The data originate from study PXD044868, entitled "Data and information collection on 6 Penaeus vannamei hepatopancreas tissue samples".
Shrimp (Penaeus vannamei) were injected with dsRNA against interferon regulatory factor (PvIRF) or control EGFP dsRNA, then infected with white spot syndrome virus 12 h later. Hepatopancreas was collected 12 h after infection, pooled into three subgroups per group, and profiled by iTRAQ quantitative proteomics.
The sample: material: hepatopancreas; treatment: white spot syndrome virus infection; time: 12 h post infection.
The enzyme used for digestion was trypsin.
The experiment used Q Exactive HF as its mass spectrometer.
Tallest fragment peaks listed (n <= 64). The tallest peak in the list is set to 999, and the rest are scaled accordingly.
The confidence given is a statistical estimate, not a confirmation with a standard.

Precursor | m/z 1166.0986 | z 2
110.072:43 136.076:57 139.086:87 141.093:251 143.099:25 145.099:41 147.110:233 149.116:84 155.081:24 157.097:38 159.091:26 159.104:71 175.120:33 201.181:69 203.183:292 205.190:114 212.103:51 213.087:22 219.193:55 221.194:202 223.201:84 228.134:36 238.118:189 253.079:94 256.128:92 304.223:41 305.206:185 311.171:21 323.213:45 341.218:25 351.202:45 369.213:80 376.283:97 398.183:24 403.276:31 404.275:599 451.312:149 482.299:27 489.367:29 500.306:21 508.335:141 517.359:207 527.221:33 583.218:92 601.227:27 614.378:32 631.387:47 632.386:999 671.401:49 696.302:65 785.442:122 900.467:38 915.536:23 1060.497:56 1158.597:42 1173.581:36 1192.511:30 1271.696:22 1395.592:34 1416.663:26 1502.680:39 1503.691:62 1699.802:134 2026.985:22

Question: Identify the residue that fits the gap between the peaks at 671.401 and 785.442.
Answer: Subtraction gives 114.041, which matches the residue mass of asparagine (N) (114.043).

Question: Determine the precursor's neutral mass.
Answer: 2330.183 Da, which is the difference m/z − 1.00728 multiplied by 2.

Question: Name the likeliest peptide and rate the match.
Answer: (itraq8)-VLDPWNELC(cam)DNYGK(itraq8) (confidence 0.99)

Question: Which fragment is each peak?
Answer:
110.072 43 ?
136.076 57 imm. Y
139.086 87 ?
141.093 251 ?
143.099 25 ?
145.099 41 ?
147.110 233 ?
149.116 84 ?
155.081 24 ?
157.097 38 ?
159.091 26 imm. W
159.104 71 ?
175.120 33 ?
201.181 69 ?
203.183 292 ?
205.190 114 ?
212.103 51 ?
213.087 22 int. DP
219.193 55 ?
221.194 202 ?
223.201 84 ?
228.134 36 ?
238.118 189 ?
253.079 94 ?
256.128 92 ?
304.223 41 ?
305.206 185 ?
311.171 21 ?
323.213 45 ?
341.218 25 ?
351.202 45 ?
369.213 80 ?
376.283 97 a1
398.183 24 int. PWN
403.276 31 ?
404.275 599 b1
451.312 149 y1
482.299 27 ?
489.367 29 a2
500.306 21 ?
508.335 141 y2
517.359 207 b2
527.221 33 int. PWNE
583.218 92 ?
601.227 27 ?
614.378 32 b3-H2O
631.387 47 ?
632.386 999 b3
671.401 49 y3
696.302 65 ?
785.442 122 y4
900.467 38 y5
915.536 23 b5
1060.497 56 y6
1158.597 42 b7
1173.581 36 y7
1192.511 30 ?
1271.696 22 b8
1395.592 34 ?
1416.663 26 y9
1502.680 39 ?
1503.691 62 ?
1699.802 134 y11
2026.985 22 ?